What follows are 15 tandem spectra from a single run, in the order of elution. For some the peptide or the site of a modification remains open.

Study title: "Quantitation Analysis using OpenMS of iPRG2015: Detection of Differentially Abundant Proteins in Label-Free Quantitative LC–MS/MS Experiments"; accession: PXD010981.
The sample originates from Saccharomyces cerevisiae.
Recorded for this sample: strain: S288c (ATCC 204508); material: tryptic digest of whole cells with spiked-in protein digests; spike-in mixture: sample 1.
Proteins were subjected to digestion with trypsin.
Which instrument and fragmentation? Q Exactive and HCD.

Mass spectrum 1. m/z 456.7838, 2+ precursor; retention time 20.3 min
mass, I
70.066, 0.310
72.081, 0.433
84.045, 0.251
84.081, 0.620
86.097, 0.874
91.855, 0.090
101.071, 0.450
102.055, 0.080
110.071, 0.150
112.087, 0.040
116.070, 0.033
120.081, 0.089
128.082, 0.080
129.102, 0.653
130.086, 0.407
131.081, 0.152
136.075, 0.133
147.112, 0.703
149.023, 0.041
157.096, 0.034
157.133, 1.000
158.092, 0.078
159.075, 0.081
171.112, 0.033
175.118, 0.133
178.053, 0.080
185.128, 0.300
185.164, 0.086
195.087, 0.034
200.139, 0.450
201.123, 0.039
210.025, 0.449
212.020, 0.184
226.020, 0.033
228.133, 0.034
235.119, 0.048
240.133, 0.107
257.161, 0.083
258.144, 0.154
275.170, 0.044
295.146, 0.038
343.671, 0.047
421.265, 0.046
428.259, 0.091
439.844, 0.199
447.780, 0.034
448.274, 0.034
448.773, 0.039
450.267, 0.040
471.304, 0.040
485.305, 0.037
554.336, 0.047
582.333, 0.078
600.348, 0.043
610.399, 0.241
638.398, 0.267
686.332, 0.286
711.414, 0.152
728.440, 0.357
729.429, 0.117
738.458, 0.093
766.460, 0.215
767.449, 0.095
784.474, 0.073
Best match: ALSRPIQK
Match confidence: 99%
Competing matches: none
Bonds covered: 5 of 7 | Source protein: Histidine biosynthesis trifunctional protein (HIS4, P00815) | Position in protein: 373-380 | Measured neutral mass: 911.553 Da | Residues the ladder does not order: S3-R4, P5-I6
Fragment matches: 70.066 = imm P, 84.045 = imm Q-NH3, 84.081 = imm K-NH3, 86.097 = imm L/I, 101.071 = imm Q, 112.087 = imm R-NH3, 129.102 = y1-H2O, 130.086 = y1-NH3, 147.112 = y1, 157.133 = a2, 185.128 = b2, 201.123 = int. LS, 257.161 = y2-H2O, 258.144 = y2-NH3, 275.170 = y2, 421.265 = y7++, 428.259 = b4, 447.780 = p-H2O++, 448.274 = p-NH3++, 448.773 = p-NH3++ 13C, 485.305 = y4, 610.399 = a6, 638.398 = b6, 711.414 = y6-NH3, 728.440 = y6, 738.458 = a7, 766.460 = b7

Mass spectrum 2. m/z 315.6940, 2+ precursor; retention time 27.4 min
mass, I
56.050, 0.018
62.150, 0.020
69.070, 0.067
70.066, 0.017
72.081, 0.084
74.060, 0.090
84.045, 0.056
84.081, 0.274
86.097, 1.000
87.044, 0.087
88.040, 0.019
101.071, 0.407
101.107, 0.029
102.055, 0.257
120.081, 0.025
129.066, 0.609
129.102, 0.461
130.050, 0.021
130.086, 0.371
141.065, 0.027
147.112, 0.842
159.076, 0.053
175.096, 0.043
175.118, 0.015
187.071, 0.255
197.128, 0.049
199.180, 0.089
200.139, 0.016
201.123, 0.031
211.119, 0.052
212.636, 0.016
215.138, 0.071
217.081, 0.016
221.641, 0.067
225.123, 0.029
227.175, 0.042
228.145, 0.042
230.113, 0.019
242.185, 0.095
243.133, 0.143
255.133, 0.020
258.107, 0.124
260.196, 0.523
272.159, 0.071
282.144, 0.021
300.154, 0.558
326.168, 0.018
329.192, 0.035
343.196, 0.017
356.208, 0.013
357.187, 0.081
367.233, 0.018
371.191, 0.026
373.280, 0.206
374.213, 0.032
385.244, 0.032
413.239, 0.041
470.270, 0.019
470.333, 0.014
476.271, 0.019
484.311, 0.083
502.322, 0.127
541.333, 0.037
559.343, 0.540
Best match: SLGIIGA
Match confidence: 40%
Competing matches: SLGILGA, 25%; anything else, 35%
Mass alone cannot separate the I and L versions.
Measured neutral mass: 629.373 Da
Fragment matches, assuming the first: 86.097 = imm L/I, 129.066 = y2-H2O, 201.123 = b2, 484.311 = b5, 541.333 = b6

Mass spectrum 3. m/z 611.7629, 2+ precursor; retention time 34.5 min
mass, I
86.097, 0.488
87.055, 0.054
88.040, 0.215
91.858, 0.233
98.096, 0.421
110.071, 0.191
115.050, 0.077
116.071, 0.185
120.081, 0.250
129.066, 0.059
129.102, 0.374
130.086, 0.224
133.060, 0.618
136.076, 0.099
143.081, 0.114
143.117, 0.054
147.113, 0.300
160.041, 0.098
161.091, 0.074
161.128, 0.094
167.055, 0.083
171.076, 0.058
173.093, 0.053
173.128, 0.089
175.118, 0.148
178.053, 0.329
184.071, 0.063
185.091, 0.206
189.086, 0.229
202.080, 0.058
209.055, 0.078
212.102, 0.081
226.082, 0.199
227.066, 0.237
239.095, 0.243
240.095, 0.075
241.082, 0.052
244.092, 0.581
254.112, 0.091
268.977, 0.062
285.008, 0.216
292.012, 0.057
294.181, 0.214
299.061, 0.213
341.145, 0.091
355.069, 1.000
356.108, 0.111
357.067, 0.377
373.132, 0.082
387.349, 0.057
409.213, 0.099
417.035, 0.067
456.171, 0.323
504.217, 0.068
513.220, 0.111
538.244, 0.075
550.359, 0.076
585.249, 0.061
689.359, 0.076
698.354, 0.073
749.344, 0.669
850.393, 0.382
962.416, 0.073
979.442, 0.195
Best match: DQETPNEDFK
Match confidence: 99%
Competing matches: none
Bonds covered: 7 of 9 | Source protein: GRIP domain-containing protein RUD3 (RUD3, Q12234) | Position in protein: 112-121 | Measured neutral mass: 1221.511 Da | Residues the ladder does not order: D1-Q2, P5-N6
Fragment matches: 87.055 = imm N, 88.040 = a1, 120.081 = imm F, 129.102 = y1-H2O, 130.086 = y1-NH3, 147.113 = y1, 226.082 = b2-H2O, 227.066 = b2-NH3, 244.092 = b2, 294.181 = y2, 341.145 = int. PNE, 356.108 = b3-NH3, 373.132 = b3, 409.213 = y3, 456.171 = b4-H2O, 538.244 = y4, 749.344 = y6, 850.393 = y7, 962.416 = y8-NH3, 979.442 = y8

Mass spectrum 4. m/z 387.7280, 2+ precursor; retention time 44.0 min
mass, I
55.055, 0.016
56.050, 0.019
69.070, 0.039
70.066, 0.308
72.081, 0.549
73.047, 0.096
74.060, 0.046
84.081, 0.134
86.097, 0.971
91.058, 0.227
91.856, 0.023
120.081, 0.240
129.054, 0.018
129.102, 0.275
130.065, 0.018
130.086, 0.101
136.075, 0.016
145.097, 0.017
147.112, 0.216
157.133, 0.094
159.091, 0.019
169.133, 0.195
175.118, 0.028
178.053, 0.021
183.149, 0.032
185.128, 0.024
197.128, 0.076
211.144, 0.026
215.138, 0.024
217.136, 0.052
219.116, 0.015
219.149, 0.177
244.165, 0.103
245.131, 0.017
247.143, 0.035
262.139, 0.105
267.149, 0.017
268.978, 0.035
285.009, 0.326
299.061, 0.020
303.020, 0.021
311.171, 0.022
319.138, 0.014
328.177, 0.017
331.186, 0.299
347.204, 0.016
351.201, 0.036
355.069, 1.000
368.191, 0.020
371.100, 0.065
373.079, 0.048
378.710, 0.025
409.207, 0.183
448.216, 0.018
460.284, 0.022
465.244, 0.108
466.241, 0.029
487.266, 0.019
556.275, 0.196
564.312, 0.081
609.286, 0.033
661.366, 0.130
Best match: IPVNGFK
Match confidence: 99%
Competing matches: none
Bonds covered: 5 of 6 | Source protein: E3 ubiquitin-protein ligase RSP5 (RSP5, P39940) | Position in protein: 743-749 | Measured neutral mass: 773.441 Da | Residues the ladder does not order: G5-F6
Fragment matches: 70.066 = imm P, 72.081 = imm V, 84.081 = imm K-NH3, 86.097 = imm L/I, 120.081 = imm F, 129.102 = y1-H2O, 130.086 = y1-NH3, 147.112 = y1, 169.133 = int. PV-CO, 183.149 = a2, 197.128 = int. PV, 211.144 = b2, 311.171 = int. PVN, 319.138 = int. NGF, 331.186 = y6++, 351.201 = y3, 368.191 = int. PVNG, 448.216 = y4-NH3, 465.244 = y4, 564.312 = y5, 661.366 = y6

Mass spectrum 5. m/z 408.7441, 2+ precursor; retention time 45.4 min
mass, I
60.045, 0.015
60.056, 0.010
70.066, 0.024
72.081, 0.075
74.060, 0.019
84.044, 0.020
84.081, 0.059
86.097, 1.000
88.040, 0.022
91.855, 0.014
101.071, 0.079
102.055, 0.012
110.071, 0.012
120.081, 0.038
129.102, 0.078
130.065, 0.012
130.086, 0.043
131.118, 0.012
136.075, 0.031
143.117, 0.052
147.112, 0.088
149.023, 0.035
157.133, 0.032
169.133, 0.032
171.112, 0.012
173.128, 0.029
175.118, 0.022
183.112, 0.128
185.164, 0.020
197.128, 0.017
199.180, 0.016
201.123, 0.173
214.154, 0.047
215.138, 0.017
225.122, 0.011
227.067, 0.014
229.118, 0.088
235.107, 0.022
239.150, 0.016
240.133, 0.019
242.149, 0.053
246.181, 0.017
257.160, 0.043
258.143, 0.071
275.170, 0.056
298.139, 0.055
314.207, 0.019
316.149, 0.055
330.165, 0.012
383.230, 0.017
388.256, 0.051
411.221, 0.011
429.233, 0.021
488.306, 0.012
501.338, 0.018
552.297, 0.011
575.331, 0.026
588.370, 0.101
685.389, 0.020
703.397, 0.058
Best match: LDSILQK
Match confidence: 35%
Competing matches: IDSLIQK, 35%; LDSLLQK, 25%
Mass alone cannot separate the I and L versions.
Measured neutral mass: 815.474 Da
Fragment matches, assuming the first: 60.045 = imm S, 84.044 = imm Q-NH3, 84.081 = imm K-NH3, 86.097 = imm L/I, 88.040 = imm D, 101.071 = imm Q, 129.102 = y1-H2O, 130.086 = y1-NH3, 147.112 = y1, 201.123 = a2, 214.154 = int. LQ-CO, 229.118 = b2, 242.149 = int. LQ, 257.160 = y2-H2O, 258.143 = y2-NH3, 275.170 = y2, 298.139 = b3-H2O, 314.207 = int. SIL, 316.149 = b3, 388.256 = y3, 411.221 = b4-H2O, 429.233 = b4, 501.338 = y4, 588.370 = y5, 685.389 = y6-H2O, 703.397 = y6

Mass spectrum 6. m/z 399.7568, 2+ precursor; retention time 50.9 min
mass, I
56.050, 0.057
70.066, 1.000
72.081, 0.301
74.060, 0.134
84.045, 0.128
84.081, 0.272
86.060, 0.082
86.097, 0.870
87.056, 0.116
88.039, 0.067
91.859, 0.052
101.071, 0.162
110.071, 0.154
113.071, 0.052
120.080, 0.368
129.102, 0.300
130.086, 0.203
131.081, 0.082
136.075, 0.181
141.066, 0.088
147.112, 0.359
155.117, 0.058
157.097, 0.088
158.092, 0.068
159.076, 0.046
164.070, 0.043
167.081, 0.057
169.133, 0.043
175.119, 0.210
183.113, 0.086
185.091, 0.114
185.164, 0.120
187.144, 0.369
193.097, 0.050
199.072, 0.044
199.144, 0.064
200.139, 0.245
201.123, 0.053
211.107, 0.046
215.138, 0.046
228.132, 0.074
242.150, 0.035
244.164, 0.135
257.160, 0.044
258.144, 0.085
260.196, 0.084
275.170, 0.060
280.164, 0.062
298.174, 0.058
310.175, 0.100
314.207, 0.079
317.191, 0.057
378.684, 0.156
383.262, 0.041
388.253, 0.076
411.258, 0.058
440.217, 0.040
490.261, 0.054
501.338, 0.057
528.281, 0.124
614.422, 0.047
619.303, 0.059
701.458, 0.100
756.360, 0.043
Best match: PSLLLQK
Match confidence: 90%
Competing matches: none
Bonds covered: 6 of 6 | Measured neutral mass: 797.499 Da | Residues the ladder does not order: none
Fragment matches: 70.066 = imm P, 84.045 = imm Q-NH3, 84.081 = imm K-NH3, 86.097 = imm L/I, 101.071 = imm Q, 129.102 = y1-H2O, 130.086 = y1-NH3, 147.112 = y1, 157.097 = a2, 167.081 = b2-H2O, 185.091 = b2, 257.160 = y2-H2O, 258.144 = y2-NH3, 275.170 = y2, 280.164 = b3-H2O, 298.174 = b3, 314.207 = int. SLL, 383.262 = a4, 388.253 = y3, 411.258 = b4, 501.338 = y4, 614.422 = y5, 701.458 = y6

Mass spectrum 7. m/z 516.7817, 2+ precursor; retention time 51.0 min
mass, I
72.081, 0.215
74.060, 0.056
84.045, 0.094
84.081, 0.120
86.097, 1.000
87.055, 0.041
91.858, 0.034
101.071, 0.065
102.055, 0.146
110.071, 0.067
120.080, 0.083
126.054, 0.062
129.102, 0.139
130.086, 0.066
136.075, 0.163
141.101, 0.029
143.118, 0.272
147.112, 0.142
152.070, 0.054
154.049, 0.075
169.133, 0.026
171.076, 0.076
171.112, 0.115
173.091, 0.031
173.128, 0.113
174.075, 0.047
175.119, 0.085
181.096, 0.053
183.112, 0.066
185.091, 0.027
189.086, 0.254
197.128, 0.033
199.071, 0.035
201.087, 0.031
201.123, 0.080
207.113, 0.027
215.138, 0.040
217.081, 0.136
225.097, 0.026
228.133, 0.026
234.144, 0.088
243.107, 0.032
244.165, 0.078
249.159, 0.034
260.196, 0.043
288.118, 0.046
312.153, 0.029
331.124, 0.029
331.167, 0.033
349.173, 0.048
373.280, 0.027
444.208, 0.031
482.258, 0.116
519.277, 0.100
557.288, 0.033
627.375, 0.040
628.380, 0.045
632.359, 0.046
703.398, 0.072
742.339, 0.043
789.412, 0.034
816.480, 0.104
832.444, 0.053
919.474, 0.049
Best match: LSEALGLDSK
Match confidence: 99%
Competing matches: none
Bonds covered: 8 of 9 | Source protein: DNA polymerase alpha catalytic subunit A (POL1, P13382) | Position in protein: 1237-1246 | Measured neutral mass: 1031.549 Da | Residues the ladder does not order: G6-L7
Fragment matches: 84.045 = imm E-H2O, 84.081 = imm K-NH3, 86.097 = imm L/I, 102.055 = imm E, 129.102 = y1-H2O, 130.086 = y1-NH3, 147.112 = y1, 173.128 = a2, 183.112 = b2-H2O, 201.123 = b2, 234.144 = y2, 288.118 = int. SEA, 312.153 = b3-H2O, 331.167 = y3-H2O, 349.173 = y3, 519.277 = y5, 632.359 = y6, 703.398 = y7, 832.444 = y8, 919.474 = y9

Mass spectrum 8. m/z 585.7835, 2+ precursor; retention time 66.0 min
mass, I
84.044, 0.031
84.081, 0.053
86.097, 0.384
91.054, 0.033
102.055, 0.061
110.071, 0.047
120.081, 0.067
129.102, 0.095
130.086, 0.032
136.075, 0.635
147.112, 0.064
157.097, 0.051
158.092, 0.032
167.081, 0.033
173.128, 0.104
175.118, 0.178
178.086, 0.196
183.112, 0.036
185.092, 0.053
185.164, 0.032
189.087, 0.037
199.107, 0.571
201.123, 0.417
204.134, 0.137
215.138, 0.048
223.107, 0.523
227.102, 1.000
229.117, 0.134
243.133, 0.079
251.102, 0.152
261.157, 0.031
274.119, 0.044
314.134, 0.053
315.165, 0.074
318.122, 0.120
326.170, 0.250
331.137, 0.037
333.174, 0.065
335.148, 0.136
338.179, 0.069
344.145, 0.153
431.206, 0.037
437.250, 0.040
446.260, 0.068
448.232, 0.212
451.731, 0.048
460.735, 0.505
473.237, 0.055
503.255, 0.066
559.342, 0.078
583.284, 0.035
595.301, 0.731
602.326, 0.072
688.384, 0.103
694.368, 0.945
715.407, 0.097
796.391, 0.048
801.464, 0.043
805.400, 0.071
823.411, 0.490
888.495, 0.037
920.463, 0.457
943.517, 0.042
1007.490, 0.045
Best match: YSPEVFIC(cam)R
Match confidence: 99%
Competing matches: none
Bonds covered: 8 of 8 | Source protein: eIF-2-alpha kinase activator GCN1 (GCN1, P33892) | Position in protein: 1070-1078 | Measured neutral mass: 1169.552 Da | Residues the ladder does not order: none
Fragment matches: 84.044 = imm E-H2O, 86.097 = imm L/I, 102.055 = imm E, 120.081 = imm F, 136.075 = imm Y, 157.097 = int. SP-CO, 158.092 = y1-NH3, 167.081 = int. SP-H2O, 175.118 = y1, 185.092 = int. SP, 199.107 = int. PE-CO, 201.123 = int. EV-CO, 223.107 = a2, 227.102 = int. PE, 229.117 = int. EV, 251.102 = b2, 261.157 = int. FI, 274.119 = int. IC(cam), 314.134 = int. SPE, 318.122 = y2-NH3, 326.170 = int. PEV, 335.148 = y2, 431.206 = y3-NH3, 448.232 = y3, 451.731 = y7-H2O++, 460.735 = y7++, 473.237 = int. PEVF, 595.301 = y4, 694.368 = y5, 805.400 = y6-H2O, 823.411 = y6, 920.463 = y7, 1007.490 = y8

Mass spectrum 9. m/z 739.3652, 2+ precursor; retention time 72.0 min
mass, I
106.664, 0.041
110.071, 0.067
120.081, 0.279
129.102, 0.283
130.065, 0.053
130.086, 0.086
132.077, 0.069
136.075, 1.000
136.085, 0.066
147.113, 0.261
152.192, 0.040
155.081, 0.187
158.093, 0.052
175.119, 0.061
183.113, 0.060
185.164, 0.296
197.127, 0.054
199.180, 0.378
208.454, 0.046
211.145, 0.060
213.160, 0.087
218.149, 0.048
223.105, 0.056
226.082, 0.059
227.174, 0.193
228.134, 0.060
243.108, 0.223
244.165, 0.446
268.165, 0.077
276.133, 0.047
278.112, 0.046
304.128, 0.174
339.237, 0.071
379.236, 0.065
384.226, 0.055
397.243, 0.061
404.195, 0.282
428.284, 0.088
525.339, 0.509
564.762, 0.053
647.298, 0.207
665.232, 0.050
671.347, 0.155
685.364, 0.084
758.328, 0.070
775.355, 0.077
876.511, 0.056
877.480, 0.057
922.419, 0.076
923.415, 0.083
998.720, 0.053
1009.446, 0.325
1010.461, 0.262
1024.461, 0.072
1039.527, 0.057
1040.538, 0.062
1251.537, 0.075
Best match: LLNQSFQGWC(cam)PK
Match confidence: 99%
Competing matches: none
Bonds covered: 8 of 11 | Source protein: ATP-dependent RNA helicase DBP6 (DBP6, P53734) | Position in protein: 346-357 | Measured neutral mass: 1476.716 Da | Residues the ladder does not order: N3-Q4, G8-W9
Fragment matches: 120.081 = imm F, 129.102 = y1-H2O, 130.086 = y1-NH3, 147.113 = y1, 199.180 = a2, 227.174 = b2, 244.165 = y2, 404.195 = y3, 647.298 = y5, 685.364 = b6-H2O, 758.328 = y6-NH3, 775.355 = y6, 922.419 = y7, 923.415 = y7 13C, 1009.446 = y8, 1251.537 = y10

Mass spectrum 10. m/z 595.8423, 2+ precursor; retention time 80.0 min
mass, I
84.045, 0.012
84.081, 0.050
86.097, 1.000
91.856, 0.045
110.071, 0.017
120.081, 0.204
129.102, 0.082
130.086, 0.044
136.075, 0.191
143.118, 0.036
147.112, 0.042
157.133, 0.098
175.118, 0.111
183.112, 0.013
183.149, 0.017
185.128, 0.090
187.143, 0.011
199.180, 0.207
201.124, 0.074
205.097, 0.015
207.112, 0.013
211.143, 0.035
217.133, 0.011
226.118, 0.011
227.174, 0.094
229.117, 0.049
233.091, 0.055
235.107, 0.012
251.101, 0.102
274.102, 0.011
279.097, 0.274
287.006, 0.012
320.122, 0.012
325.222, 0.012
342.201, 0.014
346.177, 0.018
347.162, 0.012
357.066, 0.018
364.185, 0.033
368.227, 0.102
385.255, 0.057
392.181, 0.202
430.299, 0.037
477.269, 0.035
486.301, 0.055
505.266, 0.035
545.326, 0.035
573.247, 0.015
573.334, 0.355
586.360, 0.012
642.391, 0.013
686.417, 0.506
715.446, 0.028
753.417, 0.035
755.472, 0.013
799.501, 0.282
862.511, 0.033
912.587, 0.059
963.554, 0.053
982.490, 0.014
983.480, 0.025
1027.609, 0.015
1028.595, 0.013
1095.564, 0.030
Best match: YDIIISTPLR
Match confidence: 99%
Competing matches: none
Bonds covered: 8 of 9 | Source protein: ATP-dependent RNA helicase ROK1 (ROK1, P45818) | Position in protein: 250-259 | Measured neutral mass: 1189.670 Da | Residues the ladder does not order: P8-L9
Fragment matches: 86.097 = imm L/I, 136.075 = imm Y, 175.118 = y1, 183.112 = int. IS-H2O, 183.149 = int. PL-CO, 199.180 = int. II-CO, 201.124 = int. IS, 211.143 = int. PL, 227.174 = int. II, 229.117 = int. DI, 251.101 = a2, 279.097 = b2, 342.201 = int. DII, 364.185 = a3, 368.227 = y3-NH3, 385.255 = y3, 392.181 = b3, 477.269 = a4, 486.301 = y4, 505.266 = b4, 573.334 = y5, 686.417 = y6, 799.501 = y7, 912.587 = y8, 1027.609 = y9

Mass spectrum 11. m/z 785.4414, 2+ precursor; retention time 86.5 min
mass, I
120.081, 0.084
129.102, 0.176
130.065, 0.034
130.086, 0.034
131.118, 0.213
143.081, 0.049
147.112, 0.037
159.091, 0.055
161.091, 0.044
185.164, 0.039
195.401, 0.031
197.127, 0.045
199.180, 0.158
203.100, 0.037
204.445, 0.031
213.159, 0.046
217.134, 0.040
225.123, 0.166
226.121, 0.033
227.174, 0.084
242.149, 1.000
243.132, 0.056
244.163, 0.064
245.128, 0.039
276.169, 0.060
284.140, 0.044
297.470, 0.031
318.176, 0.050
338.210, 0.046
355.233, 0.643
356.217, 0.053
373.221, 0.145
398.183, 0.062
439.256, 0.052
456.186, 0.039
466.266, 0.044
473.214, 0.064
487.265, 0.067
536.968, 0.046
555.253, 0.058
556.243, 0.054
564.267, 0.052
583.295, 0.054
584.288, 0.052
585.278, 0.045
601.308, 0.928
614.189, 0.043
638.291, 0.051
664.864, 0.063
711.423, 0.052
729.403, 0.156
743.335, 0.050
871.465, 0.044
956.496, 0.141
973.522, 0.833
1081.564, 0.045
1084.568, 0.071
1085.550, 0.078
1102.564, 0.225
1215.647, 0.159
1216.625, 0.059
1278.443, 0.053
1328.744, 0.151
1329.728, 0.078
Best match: LQLLEPFKPWNGK
Match confidence: 99%
Competing matches: none
Bonds covered: 8 of 12 | Source protein: Homocitrate dehydratase, mitochondrial (ACO2, P39533) | Position in protein: 569-581 | Measured neutral mass: 1568.868 Da | Residues the ladder does not order: L1-Q2, P6-F7, P9-W10, N11-G12
Fragment matches: 120.081 = imm F, 129.102 = y1-H2O, 130.086 = y1-NH3, 147.112 = y1, 159.091 = imm W, 199.180 = int. LL-CO, 217.134 = int. PF-CO, 225.123 = b2-NH3, 227.174 = int. LL, 242.149 = b2, 243.132 = int. LE, 245.128 = int. PF, 276.169 = int. FK, 284.140 = int. PW, 318.176 = y3, 338.210 = b3-NH3, 355.233 = b3, 356.217 = int. LLE, 373.221 = int. PFK, 398.183 = int. PWN, 487.265 = y8++, 601.308 = y5, 664.864 = y11++, 729.403 = y6, 956.496 = y8-NH3, 973.522 = y8, 1102.564 = y9, 1215.647 = y10, 1328.744 = y11

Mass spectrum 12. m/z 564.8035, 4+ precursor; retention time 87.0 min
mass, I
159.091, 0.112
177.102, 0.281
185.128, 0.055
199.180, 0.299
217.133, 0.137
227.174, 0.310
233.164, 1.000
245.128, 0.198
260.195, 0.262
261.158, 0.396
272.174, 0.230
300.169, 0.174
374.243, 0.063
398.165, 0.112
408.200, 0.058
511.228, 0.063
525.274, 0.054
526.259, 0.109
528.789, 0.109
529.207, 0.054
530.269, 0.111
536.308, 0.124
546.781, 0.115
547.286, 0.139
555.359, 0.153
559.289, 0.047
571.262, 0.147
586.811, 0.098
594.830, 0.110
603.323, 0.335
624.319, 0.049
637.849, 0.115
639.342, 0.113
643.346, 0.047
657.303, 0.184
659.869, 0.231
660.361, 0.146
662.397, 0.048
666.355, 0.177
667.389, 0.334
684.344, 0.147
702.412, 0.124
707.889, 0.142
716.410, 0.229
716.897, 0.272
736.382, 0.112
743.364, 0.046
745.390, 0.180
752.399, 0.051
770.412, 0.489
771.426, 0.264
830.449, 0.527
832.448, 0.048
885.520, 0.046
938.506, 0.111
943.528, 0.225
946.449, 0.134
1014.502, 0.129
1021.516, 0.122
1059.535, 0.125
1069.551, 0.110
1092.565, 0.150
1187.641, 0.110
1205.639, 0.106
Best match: IWIKPNGEMPFLYGNHVLK
Match confidence: 90%
Competing matches: none
Bonds covered: 7 of 18 | Source protein: 60S ribosome subunit biogenesis protein NIP7 (NIP7, Q08962) | Position in protein: 97-115 | Measured neutral mass: 2255.185 Da | Residues the ladder does not order: I1-W2, I3-E8, P10-F11, G14-V17, L18-K19
Fragment matches: 159.091 = imm W, 260.195 = y2, 272.174 = a2, 300.169 = b2, 398.165 = int. PNGE, 408.200 = int. GNHV, 529.207 = int. PNGEM, 666.355 = b17+++, 667.389 = y6, 830.449 = y7, 938.506 = b8, 943.528 = y8, 1069.551 = b9, 1187.641 = y10

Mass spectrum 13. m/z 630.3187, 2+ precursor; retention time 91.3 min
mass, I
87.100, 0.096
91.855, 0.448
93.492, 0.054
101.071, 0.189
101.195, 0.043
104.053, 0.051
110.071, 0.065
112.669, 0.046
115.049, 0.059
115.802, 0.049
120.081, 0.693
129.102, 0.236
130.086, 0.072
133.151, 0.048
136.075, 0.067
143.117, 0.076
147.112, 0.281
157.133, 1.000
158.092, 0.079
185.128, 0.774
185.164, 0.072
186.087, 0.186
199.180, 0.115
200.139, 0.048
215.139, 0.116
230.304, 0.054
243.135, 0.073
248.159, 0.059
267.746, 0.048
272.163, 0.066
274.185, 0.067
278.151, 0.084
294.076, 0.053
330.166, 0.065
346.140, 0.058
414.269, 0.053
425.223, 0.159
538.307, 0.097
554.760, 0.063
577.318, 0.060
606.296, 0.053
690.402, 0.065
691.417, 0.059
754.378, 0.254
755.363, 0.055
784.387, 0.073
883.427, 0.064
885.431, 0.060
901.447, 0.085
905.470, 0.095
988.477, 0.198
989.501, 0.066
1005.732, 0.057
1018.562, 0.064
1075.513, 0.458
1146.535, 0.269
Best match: IASSFTDLFMK
Match confidence: 99%
Competing matches: none
Bonds covered: 9 of 10 | Source protein: Putative methyltransferase YMR310C (YMR310C, Q04867) | Position in protein: 211-221 | Measured neutral mass: 1258.623 Da | Residues the ladder does not order: T6-D7
Fragment matches: 104.053 = imm M, 120.081 = imm F, 129.102 = y1-H2O, 130.086 = y1-NH3, 147.112 = y1, 157.133 = a2, 185.128 = b2, 272.163 = b3, 278.151 = y2, 330.166 = int. TDL, 425.223 = y3, 538.307 = y4, 754.378 = y6, 883.427 = y7-H2O, 901.447 = y7, 988.477 = y8, 1075.513 = y9, 1146.535 = y10

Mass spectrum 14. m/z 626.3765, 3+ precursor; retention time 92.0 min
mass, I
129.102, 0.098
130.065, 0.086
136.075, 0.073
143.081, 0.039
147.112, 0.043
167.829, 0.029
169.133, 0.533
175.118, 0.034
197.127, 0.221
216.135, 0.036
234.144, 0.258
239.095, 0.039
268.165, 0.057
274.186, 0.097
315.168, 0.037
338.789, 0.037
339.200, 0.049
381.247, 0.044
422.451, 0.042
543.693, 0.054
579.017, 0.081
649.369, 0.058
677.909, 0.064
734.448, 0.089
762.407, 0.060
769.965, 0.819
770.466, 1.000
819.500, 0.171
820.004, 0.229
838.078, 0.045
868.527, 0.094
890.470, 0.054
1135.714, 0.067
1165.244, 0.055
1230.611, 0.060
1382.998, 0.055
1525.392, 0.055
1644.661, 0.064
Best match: AAPVAIIRPLIGATEAVSK
Match confidence: 90%
Competing matches: none
Bonds covered: 7 of 18 | Source protein: Autophagy-related protein 2 (ATG2, P53855) | Position in protein: 1546-1564 | Measured neutral mass: 1876.108 Da | Residues the ladder does not order: I7-V17
Fragment matches: 129.102 = y1-H2O, 143.081 = b2, 147.112 = y1, 216.135 = y2-H2O, 234.144 = y2, 268.165 = int. APV, 339.200 = b4, 381.247 = int. PVAI, 579.017 = y17+++, 677.909 = y13++, 734.448 = y14++, 769.965 = y15++, 770.466 = y15++ 13C, 819.500 = y16++, 820.004 = y16++ 13C

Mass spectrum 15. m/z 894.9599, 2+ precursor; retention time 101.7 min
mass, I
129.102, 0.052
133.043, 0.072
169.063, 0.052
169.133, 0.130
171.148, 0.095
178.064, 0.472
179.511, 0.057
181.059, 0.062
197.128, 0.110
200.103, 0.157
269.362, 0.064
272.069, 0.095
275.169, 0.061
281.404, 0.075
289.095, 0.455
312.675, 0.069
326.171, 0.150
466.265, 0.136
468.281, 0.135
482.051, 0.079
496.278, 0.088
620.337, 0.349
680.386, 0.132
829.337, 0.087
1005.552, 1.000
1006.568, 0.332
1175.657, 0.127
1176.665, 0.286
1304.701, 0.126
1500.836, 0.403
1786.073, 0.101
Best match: C(cam)QPVEGLPLDTLFTAK
Match confidence: 90%
Competing matches: none
Bonds covered: 6 of 15 | Source protein: Diacylglycerol pyrophosphate phosphatase 1 (DPP1, Q05521) | Position in protein: 132-147 | Measured neutral mass: 1787.905 Da | Residues the ladder does not order: C1-Q2, P3-V4, G6-L7, P8-D10, T11-L12, F13-K16
Fragment matches: 129.102 = y1-H2O, 133.043 = a1, 169.133 = int. PV-CO, 197.128 = int. PV, 272.069 = b2-NH3, 289.095 = b2, 326.171 = int. PVE, 466.265 = y4, 680.386 = y6, 1005.552 = y9, 1175.657 = y11, 1304.701 = y12, 1500.836 = y14